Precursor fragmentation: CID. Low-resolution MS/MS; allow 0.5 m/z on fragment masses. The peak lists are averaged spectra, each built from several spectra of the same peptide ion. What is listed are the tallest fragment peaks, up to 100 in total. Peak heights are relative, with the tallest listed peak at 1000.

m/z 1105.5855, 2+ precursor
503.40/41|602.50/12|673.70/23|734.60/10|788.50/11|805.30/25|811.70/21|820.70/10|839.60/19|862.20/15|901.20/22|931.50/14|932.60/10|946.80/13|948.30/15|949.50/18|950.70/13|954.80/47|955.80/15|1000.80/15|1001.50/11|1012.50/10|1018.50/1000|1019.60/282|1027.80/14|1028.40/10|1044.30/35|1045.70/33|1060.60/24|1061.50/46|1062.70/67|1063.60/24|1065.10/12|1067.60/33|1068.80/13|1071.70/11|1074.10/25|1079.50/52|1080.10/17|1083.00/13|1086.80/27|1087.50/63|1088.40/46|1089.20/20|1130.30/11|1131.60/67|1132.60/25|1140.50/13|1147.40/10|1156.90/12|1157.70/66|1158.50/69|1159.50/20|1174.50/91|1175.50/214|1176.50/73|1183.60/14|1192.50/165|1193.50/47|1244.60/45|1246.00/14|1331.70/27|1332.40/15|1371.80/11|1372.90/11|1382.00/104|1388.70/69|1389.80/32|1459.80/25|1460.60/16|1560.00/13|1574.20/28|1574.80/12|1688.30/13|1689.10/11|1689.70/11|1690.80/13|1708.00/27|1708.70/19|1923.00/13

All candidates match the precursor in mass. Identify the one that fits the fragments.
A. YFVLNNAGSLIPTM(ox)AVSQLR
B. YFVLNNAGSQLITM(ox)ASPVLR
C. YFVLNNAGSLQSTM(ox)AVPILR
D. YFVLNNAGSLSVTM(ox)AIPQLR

Option A, YFVLNNAGSLIPTM(ox)AVSQLR.

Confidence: 99%
Fragment ions: {"y4": 503.40, "y9": 1018.50, "y10": 1131.60, "y11": 1244.60, "y12": 1331.70, "y13": 1388.70, "y14": 1459.80, "y17(2+)": 901.20, "b10": 1079.50, "b11": 1192.50, "b16": 1708.00, "b7-17": 805.30, "b10-18": 1061.50, "b11-18": 1174.50, "b11-17": 1175.50, "y9+i": 1019.60, "y10+i": 1132.60, "b11-17+i": 1176.50, "b11+i": 1193.50, "y13+i": 1389.80}